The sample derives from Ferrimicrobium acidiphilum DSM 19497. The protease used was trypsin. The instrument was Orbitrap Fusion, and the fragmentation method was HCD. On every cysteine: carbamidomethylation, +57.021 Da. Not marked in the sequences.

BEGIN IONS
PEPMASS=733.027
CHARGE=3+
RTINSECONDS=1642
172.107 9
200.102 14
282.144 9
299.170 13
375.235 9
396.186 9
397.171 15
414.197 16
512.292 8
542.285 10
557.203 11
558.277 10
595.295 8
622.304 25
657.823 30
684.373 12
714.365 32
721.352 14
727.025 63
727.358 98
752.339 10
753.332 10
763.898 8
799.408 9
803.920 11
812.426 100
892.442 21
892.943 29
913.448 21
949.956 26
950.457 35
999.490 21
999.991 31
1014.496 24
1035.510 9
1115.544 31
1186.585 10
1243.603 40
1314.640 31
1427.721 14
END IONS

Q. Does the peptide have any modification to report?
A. Nope.

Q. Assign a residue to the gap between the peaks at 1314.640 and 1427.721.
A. The spacing comes out at 113.081. That corresponds to leucine or isoleucine (L/I), residue mass 113.084.

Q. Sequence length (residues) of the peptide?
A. Residues: 21.

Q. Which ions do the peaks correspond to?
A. 375.24 is y3, 512.29 is y4, 684.37 is y6, 799.41 is y7, 913.45 is y8, 1014.50 is y9, 1115.54 is y10, 558.28 is y10++, 1186.59 is y11, 1243.60 is y12, 622.30 is y12++, 1314.64 is y13, 657.82 is y13++, 1427.72 is y14, 714.37 is y14++, 763.90 is y15++, 812.43 is y16++, 892.44 is y17++, 949.96 is y18++, 999.49 is y19++, 200.10 is b2, 299.17 is b3, 414.20 is b4, 803.92 is y16-NH3++, 282.14 is b3-NH3, 396.19 is b4-H2O, 397.17 is b4-NH3, 557.20 is b5-NH3, 752.34 is b7-H2O, 172.11 is a2, 727.03 is p-H2O+++, 727.36 is p-NH3+++, 892.94 is y17++ isotope, 950.46 is y18++ isotope, 999.99 is y19++ isotope

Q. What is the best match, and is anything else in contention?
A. QAVDCPVLAGATTNDTAHSLR
Assignment confidence: secure, 99%

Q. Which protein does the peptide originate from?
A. 4-hydroxy-tetrahydrodipicolinate synthase (dapA1, A0A0D8FWS0), residues 68 to 88.

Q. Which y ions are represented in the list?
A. y3, y4, y6, y7, y8, y9, y10, y11, y12, y13, y14, y15, y16, y17, y18 and y19.

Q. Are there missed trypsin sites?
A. No missed cleavages.

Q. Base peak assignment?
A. The m/z 812.426 peak is y16++, meaning the last 16 residues (PVLAGATTNDTAHSLR), charge 2+.